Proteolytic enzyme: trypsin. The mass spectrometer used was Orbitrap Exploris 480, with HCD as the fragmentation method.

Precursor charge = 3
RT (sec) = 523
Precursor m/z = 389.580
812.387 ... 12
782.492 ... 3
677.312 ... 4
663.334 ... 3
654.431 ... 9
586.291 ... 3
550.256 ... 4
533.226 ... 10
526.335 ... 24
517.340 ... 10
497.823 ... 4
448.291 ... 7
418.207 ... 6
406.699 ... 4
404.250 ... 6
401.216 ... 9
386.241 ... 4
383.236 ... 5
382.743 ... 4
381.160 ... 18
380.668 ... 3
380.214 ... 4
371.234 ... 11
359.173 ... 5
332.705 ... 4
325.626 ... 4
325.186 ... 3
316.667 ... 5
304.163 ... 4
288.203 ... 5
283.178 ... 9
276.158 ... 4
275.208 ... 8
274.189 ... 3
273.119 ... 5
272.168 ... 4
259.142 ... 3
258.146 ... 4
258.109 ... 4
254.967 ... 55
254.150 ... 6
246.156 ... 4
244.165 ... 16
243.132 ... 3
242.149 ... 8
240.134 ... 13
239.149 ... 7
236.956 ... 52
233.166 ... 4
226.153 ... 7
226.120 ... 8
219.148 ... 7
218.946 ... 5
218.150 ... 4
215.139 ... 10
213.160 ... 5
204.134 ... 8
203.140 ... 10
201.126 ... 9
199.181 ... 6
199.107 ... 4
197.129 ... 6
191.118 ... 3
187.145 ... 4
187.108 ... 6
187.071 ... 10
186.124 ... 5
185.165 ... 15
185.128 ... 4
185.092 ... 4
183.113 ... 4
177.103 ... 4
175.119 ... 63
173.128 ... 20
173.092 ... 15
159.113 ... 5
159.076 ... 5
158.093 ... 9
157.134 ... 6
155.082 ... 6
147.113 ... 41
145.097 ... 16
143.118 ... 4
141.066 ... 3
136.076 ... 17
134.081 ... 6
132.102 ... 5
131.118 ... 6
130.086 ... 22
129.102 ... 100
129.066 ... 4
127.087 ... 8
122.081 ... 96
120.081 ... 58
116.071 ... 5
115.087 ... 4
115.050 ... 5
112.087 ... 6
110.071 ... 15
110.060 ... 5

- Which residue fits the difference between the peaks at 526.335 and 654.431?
  The gap is 128.096, which matches lysine (K), residue mass 128.095.

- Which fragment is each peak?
  y1-H2O = 129.102, y1-NH3 = 130.086, a2 = 145.097, y1 = 147.113, b2-H2O = 155.082, b2 = 173.092, y2-H2O = 226.153, y2 = 244.165, b3-H2O = 254.150, y7-NH3++ = 383.236, y8++ = 448.291, y9++ = 497.823, y5 = 526.335, y6 = 654.431, y7 = 782.492

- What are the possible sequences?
  ATVLQKPGKPK
Confidence: 99%
Not ruled out: none

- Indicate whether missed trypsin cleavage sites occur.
  Zero missed sites.